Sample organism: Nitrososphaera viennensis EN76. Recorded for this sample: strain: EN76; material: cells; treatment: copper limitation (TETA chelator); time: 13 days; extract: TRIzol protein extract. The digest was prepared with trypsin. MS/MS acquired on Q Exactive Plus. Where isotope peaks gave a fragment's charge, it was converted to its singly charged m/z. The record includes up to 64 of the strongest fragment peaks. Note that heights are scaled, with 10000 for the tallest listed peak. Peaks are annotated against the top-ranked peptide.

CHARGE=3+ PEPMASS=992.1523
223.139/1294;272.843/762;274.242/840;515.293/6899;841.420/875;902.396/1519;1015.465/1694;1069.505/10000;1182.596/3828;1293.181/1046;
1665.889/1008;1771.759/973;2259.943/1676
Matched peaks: 1069.505 -> y8, 515.293 -> y4, 1182.596 -> y9, 1015.465 -> b9, 902.396 -> b8, 841.420 -> y6
Hits: {"(-17.03)-QGDFKDEVILSAYETLINNYYPKDR": 0.90}
PTMs: cyclisation to pyroglutamate on the N-terminus | Monoisotopic mass: 2973.4396 Da | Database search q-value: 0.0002 | Organism: Nitrososphaera viennensis | Observed mass: 2973.435 Da | Order taken from the database: Q1-V8, L10-L16, P22-R25